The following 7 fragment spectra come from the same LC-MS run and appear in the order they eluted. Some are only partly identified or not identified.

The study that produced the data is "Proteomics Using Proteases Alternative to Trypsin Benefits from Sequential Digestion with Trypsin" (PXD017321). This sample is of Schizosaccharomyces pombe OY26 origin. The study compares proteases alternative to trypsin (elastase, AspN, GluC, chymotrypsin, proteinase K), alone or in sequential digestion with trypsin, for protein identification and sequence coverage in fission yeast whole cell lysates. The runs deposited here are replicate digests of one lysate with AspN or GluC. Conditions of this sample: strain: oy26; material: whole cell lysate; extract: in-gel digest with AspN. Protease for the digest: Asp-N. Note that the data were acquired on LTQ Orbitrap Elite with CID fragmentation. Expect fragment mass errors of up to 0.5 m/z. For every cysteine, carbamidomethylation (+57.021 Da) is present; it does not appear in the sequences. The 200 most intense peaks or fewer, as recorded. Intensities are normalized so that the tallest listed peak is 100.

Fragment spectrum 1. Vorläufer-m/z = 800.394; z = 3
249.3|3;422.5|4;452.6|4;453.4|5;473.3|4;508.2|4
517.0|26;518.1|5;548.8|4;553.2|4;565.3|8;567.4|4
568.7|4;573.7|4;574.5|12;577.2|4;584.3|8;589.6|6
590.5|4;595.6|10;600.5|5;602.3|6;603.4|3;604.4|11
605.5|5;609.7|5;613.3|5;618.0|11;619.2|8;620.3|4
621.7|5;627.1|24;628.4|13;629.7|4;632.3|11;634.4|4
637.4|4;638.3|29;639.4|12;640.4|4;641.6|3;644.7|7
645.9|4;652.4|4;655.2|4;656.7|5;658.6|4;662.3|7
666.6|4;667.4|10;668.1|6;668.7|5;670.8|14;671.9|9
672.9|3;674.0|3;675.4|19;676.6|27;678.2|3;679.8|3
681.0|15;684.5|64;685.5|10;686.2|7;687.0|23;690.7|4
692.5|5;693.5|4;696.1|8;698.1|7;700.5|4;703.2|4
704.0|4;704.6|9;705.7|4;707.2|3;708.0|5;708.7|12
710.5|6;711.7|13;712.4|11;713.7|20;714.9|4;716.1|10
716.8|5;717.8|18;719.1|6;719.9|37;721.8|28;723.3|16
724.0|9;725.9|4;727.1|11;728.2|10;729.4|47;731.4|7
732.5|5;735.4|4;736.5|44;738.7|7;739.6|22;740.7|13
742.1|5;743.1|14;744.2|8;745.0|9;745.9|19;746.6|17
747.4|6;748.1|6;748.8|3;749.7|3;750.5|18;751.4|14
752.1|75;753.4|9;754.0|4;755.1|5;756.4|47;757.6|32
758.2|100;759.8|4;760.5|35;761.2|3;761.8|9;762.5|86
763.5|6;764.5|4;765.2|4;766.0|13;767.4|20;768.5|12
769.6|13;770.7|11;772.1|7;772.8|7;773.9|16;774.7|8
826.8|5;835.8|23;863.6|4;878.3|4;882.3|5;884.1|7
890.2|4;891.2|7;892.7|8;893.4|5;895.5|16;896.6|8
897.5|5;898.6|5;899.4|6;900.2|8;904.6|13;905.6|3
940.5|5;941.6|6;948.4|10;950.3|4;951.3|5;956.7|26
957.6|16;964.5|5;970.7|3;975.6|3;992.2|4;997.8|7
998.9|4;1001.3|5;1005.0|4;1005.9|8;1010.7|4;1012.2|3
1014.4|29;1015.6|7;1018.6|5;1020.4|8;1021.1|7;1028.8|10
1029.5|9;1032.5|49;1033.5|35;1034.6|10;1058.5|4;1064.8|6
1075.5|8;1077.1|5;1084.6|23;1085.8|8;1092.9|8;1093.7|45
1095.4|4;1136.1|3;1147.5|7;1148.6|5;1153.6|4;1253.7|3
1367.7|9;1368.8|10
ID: DVGTNNETHRKN(deam)HQYMGLRK
Posterior probability: 75%
Runners-up: DVGTNNETHRKNHQ(deam)YMGLRK - 20%
These differ only in where the modification sits.
Protein: NAD-dependent malic enzyme (mae2, P40375) | Taxon: Schizosaccharomyces pombe
Ion assignments (best match):
473.3 y4
604.4 y5
767.4 y6
895.5 y7
1032.5 y8
1147.5 y9
574.5 y9^2
835.8 y13^2
676.6 y16^3
1092.9 y18^2
729.4 y18^3
762.5 y19^3
627.1 b11^2
1367.7 b12
684.5 b12^2
618.0 b11-H2O^2
675.4 b12-H2O^2
605.5 y5 iso1
768.5 y6 iso1
896.6 y7 iso1
1033.5 y8 iso1
1148.6 y9 iso1
1368.8 b12 iso1

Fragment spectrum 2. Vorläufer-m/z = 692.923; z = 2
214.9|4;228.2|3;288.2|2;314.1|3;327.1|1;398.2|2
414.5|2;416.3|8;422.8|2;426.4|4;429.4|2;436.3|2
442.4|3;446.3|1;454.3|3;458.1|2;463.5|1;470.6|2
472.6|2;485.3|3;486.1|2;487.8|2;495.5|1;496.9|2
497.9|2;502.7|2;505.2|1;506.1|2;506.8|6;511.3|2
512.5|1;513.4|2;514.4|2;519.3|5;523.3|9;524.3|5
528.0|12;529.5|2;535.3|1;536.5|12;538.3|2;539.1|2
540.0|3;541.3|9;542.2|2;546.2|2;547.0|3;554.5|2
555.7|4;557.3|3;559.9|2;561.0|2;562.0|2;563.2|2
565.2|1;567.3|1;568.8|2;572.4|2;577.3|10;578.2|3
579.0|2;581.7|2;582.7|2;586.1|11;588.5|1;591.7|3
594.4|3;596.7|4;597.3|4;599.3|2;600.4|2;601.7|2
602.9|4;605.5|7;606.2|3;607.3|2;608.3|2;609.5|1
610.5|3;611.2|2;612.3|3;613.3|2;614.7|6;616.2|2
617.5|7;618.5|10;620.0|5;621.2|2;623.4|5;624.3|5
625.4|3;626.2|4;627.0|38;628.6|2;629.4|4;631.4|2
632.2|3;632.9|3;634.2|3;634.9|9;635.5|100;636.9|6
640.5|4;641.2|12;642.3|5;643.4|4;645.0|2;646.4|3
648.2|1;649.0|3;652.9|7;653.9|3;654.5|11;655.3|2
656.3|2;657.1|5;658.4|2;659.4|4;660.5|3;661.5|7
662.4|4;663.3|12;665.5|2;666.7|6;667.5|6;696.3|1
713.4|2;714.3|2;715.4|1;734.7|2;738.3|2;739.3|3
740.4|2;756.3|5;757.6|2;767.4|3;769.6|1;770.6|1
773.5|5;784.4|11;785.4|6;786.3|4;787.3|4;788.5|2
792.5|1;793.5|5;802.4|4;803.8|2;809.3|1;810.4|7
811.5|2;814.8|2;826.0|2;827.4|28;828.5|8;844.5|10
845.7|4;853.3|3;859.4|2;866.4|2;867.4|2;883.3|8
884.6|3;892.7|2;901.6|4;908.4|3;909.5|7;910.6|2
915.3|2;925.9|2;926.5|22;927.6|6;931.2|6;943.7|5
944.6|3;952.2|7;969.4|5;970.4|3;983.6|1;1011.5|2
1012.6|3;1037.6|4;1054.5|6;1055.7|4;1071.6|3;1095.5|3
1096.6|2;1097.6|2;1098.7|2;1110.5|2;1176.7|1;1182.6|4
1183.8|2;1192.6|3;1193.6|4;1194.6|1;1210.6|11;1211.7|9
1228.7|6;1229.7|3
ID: DVVKVANSRKLR
Posterior probability: 99%
Theoretical neutral mass: 1383.8310 Da | Bonds covered: 8 of 11 | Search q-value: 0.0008 | Protein: Large ribosomal subunit protein uL4A (rpl402, P35679) | Taxon: Schizosaccharomyces pombe
Ion assignments:
416.3 y3
659.4 y5
844.5 y7
1071.6 y9
536.5 y9^2
586.1 y10^2
635.5 y11^2
314.1 b3
541.3 b5
612.3 b6
969.4 b9
1210.6 b11
827.4 y7-NH3
926.5 y8-NH3
523.3 b5-H2O
594.4 b6-H2O
1192.6 b11-H2O
542.2 b5 iso1
828.5 y7-NH3 iso1
927.6 y8-NH3 iso1
970.4 b9 iso1
1211.7 b11 iso1

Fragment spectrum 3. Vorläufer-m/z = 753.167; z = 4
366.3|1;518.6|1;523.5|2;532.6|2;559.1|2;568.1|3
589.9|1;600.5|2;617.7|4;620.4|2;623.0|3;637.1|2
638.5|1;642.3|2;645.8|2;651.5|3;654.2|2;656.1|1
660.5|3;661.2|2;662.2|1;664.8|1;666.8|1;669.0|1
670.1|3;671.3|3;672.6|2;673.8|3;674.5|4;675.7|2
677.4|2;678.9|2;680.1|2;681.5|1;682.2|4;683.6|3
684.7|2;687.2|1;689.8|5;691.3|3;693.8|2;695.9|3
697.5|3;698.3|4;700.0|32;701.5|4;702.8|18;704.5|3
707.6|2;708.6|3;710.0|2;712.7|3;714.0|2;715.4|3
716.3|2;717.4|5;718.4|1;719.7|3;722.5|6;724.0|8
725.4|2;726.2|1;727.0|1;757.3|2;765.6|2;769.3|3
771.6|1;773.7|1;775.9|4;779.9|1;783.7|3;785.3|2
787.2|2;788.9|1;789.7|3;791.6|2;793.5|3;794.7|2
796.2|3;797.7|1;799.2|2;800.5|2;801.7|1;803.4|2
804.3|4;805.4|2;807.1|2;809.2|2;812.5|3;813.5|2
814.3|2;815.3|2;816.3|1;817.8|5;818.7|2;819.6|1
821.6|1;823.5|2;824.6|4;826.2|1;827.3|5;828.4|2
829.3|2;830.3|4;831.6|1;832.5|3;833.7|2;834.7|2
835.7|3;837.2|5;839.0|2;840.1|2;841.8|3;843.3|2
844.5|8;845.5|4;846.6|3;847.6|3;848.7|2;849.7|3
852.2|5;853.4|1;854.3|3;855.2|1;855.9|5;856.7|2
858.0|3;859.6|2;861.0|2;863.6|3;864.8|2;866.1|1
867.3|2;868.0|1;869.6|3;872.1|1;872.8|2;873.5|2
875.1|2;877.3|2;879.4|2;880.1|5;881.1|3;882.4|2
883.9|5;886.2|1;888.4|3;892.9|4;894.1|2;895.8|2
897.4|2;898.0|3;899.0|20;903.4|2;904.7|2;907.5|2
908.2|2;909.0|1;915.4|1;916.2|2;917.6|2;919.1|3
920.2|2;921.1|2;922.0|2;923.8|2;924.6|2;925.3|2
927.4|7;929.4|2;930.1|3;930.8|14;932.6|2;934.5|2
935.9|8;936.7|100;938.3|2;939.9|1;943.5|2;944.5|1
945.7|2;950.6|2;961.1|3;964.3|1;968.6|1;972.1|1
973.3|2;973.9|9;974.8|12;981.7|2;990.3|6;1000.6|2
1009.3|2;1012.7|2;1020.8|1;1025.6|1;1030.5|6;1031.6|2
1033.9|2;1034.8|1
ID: DHLKKLSQIAVEKPDYLSVEDRAGLIA via the M+1 peak
Posterior probability: 99%
Theoretical neutral mass: 3007.6342 Da | Bonds covered: 4 of 26 | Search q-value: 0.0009 | Protein: Aminopeptidase 1 (ape1, Q9USX1) | Taxon: Schizosaccharomyces pombe
Ion assignments:
600.5 y6
715.4 y7
844.5 y8
950.6 b8
724.0 y20-H2O^3
702.8 y13-NH3^2 or y13-H2O^2
973.9 y18^2 or b26^3
845.5 y8 iso1

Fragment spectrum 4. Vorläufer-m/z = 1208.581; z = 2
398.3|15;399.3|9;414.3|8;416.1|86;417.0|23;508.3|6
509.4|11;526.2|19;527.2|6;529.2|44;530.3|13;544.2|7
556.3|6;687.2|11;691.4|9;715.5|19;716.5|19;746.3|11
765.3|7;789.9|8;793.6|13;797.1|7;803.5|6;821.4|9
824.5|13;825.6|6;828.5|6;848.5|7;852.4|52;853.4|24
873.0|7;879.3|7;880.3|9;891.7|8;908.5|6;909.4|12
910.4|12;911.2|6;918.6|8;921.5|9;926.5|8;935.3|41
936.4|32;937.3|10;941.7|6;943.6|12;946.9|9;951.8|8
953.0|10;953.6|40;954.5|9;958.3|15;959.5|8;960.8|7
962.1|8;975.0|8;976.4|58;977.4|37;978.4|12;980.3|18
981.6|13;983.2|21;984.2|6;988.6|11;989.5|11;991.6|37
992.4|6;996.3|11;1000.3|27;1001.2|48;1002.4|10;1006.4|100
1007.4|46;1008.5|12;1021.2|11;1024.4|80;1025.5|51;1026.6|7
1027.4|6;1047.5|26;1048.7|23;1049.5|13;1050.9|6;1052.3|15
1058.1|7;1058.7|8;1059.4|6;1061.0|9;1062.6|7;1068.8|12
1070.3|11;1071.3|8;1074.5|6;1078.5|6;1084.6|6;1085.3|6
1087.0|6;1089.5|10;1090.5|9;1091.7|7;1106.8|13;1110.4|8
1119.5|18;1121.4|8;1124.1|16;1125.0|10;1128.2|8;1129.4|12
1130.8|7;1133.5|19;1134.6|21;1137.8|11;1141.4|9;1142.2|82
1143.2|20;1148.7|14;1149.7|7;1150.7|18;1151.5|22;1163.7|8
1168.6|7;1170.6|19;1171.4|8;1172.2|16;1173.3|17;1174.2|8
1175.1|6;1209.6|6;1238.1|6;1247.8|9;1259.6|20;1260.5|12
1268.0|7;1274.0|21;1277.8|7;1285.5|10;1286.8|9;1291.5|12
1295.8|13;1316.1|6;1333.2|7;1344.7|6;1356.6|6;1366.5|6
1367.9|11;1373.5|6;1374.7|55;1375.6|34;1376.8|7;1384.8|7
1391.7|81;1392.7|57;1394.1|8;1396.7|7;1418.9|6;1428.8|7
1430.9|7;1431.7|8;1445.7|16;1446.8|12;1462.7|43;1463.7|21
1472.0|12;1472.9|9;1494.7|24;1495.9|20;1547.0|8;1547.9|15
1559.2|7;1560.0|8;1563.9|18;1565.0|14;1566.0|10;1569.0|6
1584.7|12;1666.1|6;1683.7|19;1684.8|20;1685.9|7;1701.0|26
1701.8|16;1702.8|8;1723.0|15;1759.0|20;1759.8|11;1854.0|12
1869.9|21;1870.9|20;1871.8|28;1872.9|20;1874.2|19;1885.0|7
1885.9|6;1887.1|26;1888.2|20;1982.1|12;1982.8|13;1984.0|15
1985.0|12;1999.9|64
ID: DYHIWHTAPSTGKTYLQPWN via the M+1 peak
Posterior probability: 80%
Runners-up: DYHIWHTAPSTGKTYLQPWN(deam) - 20%
The extra dalton could be deamidation or an isotope peak.
Protein: Uba3-binding protein but2 (but2, P87167) | Taxon: Schizosaccharomyces pombe
Ion assignments (best match):
544.2 y4
921.5 y7
1049.5 y8
1391.7 y12
1462.7 y13
1563.9 y14
1999.9 y17
1150.7 y19^2
529.2 b4
852.4 b6
1024.4 b8
1121.4 b9
1366.5 b12
1494.7 b13
1871.8 b16
1142.2 b19^2
526.2 y4-H2O
1089.5 y9-NH3
1374.7 y12-NH3
1445.7 y13-NH3
935.3 b7-H2O
1006.4 b8-H2O
1291.5 b11-H2O
416.1 y3 or b3
530.3 b4 iso1
853.4 b6 iso1
1007.4 b8-H2O iso1
1025.5 b8 iso1
1375.6 y12-NH3 iso1
1392.7 y12 iso1
1446.8 y13-NH3 iso1
1463.7 y13 iso1
1495.9 b13 iso1
1565.0 y14 iso1
1872.9 b16 iso1

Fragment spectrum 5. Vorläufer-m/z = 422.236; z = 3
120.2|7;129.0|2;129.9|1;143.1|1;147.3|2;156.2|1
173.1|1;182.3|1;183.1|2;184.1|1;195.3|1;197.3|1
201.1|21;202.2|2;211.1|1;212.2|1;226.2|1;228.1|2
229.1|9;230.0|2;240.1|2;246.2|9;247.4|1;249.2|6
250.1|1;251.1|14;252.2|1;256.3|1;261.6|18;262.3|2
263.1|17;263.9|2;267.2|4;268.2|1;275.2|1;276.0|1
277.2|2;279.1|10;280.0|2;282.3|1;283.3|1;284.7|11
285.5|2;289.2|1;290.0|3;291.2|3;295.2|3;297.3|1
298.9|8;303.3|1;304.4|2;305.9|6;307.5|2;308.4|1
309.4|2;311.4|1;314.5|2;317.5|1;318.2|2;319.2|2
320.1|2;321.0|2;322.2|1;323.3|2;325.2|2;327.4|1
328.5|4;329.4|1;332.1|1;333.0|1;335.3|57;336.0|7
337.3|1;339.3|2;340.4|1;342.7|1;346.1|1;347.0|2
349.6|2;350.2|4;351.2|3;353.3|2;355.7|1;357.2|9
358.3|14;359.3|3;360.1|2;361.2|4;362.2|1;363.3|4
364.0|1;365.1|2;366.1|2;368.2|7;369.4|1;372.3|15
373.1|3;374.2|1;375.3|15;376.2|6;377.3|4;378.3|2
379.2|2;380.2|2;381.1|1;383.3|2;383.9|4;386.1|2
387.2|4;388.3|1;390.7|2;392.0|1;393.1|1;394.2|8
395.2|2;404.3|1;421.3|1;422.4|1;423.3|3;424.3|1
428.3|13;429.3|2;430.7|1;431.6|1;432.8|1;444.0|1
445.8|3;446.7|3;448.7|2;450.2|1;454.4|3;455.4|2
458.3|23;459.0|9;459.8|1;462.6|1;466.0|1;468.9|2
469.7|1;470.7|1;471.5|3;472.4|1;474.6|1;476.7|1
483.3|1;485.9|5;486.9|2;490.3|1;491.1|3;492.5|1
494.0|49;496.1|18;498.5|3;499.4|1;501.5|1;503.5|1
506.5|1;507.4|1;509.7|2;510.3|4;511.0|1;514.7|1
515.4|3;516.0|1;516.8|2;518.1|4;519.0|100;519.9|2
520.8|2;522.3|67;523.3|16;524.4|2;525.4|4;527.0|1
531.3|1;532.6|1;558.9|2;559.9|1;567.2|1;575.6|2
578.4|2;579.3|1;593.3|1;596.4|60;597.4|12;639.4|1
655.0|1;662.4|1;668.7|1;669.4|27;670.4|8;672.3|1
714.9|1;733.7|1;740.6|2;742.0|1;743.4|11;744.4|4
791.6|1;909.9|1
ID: DIKAPAFFEVK
Posterior probability: 99%
Theoretical neutral mass: 1263.6863 Da | Bonds covered: 8 of 10 | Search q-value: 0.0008
Ion assignments:
246.2 y2
375.3 y3
522.3 y4
261.6 y4^2
669.4 y5
335.3 y5^2
519.0 y9^2
229.1 b2
357.2 b3
428.3 b4
525.4 b5
263.1 b5^2
596.4 b6
743.4 b7
372.3 b7^2
358.3 y3-NH3
201.1 a2
120.2 F immonium
359.3 y3-NH3 iso1
429.3 b4 iso1
523.3 y4 iso1
597.4 b6 iso1
670.4 y5 iso1
744.4 b7 iso1

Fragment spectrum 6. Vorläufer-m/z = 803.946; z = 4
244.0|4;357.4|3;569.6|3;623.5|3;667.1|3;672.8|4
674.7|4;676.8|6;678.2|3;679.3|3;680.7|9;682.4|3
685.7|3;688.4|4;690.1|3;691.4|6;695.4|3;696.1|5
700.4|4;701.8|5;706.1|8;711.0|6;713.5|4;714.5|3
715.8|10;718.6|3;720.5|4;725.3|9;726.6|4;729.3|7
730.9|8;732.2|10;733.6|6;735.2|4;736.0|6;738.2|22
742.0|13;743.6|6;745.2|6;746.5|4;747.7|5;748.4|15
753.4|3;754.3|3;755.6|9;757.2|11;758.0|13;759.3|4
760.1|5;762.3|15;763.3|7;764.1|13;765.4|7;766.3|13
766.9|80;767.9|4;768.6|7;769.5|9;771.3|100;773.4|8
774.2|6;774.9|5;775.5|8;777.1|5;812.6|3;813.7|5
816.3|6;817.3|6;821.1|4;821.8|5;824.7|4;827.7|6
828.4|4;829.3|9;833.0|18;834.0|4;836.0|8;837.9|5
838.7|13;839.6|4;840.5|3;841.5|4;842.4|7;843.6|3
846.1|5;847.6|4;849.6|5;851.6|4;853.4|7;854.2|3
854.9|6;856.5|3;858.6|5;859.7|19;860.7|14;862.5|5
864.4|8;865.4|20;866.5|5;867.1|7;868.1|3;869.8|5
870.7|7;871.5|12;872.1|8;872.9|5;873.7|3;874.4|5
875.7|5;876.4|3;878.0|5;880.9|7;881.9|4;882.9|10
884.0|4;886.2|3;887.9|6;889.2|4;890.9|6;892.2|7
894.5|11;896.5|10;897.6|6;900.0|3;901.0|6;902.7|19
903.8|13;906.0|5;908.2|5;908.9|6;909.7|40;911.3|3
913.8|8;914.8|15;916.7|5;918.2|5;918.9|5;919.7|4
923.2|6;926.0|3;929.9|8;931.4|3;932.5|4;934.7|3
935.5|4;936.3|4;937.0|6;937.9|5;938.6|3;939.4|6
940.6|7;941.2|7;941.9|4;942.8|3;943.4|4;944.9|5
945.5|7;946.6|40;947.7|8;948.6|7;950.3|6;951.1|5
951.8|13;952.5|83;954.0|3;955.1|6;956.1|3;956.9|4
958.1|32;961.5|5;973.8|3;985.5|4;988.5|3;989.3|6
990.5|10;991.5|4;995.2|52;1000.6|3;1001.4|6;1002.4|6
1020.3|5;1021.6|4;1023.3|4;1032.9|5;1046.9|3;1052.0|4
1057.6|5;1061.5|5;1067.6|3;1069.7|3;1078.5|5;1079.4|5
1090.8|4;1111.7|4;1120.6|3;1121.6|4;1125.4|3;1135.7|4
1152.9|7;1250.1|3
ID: DQIEFFKAGSALNLIREKAHSGVVNQKVI via the M+1 peak
Posterior probability: 50%
Runners-up: another sequence or form - 50%
Ion assignments:
856.5 y8
896.5 y16^2
909.7 y25^3
990.5 y27^3
902.7 b16^2
757.2 b20^3
871.5 b24^3
762.3 b6-H2O
958.1 b17-H2O^2
763.3 b6-H2O iso1

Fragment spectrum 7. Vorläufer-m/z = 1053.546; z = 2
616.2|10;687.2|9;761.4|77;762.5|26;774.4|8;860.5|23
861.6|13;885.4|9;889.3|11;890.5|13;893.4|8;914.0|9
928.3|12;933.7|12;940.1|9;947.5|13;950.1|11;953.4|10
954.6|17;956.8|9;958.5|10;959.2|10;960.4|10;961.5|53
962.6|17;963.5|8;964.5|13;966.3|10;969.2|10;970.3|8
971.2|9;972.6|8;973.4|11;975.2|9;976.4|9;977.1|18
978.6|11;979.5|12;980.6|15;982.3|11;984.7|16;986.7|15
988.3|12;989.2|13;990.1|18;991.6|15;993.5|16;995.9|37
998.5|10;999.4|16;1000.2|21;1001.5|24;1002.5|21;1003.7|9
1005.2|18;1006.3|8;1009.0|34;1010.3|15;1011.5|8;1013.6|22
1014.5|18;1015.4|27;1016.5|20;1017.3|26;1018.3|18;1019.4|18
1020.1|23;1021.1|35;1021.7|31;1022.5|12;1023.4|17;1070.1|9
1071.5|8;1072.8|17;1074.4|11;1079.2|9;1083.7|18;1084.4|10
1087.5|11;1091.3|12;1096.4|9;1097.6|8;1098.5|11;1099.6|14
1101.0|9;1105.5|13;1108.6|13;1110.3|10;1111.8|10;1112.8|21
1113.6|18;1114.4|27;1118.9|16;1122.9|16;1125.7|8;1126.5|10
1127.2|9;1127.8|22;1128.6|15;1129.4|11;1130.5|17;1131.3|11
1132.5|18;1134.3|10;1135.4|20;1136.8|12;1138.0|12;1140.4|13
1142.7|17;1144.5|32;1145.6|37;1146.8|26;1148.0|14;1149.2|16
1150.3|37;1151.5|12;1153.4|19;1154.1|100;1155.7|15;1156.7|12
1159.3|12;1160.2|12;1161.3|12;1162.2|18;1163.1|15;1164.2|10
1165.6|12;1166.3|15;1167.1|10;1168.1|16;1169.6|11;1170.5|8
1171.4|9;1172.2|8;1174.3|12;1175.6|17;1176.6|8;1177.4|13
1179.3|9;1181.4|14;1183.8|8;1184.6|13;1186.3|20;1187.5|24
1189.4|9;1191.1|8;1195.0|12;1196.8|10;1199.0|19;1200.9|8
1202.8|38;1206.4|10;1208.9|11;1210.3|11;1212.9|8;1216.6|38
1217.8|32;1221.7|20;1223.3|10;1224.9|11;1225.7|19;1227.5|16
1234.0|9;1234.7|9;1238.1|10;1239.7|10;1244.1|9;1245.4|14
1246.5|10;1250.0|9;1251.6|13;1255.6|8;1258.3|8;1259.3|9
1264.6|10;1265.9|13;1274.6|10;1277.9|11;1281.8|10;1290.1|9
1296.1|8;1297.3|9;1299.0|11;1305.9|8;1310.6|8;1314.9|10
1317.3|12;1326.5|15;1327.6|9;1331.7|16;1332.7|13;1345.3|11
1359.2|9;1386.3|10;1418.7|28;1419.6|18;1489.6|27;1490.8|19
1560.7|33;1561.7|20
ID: no confident match